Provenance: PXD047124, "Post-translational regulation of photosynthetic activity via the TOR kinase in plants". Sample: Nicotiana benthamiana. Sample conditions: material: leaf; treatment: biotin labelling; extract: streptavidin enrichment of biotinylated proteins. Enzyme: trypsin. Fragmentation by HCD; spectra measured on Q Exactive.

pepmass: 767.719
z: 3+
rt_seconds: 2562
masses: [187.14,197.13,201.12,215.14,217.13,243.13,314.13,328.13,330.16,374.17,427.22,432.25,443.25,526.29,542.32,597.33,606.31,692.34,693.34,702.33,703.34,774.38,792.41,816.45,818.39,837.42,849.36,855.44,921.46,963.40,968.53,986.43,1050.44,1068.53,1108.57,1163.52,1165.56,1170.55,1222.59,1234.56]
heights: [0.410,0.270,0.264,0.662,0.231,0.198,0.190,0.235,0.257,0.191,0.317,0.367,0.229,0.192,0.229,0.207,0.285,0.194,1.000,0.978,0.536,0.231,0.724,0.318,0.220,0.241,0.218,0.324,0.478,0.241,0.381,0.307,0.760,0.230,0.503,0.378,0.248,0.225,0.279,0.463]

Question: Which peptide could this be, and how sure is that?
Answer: ITLDVPSELVALSNM(ox)PAEEEK
Estimated confidence: high

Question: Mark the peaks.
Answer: y6 at 702.33, y7 at 849.36, y8 at 963.40, y9 at 1050.44, y10 at 1163.52, y11 at 1234.56, b2 at 215.14, b4 at 443.25, b5 at 542.32, b8 at 855.44, b9 at 968.53, y17-NH3(2+) at 921.46, b2-H2O at 197.13, b8-H2O at 837.42, a2 at 187.14, int. LS at 201.12, int. EL at 243.13, int. PSE at 314.13, int. TLD at 330.16, int. PSEL at 427.22, int. PSELV at 526.29

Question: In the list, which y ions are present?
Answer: y6, y7, y8, y9, y10 and y11.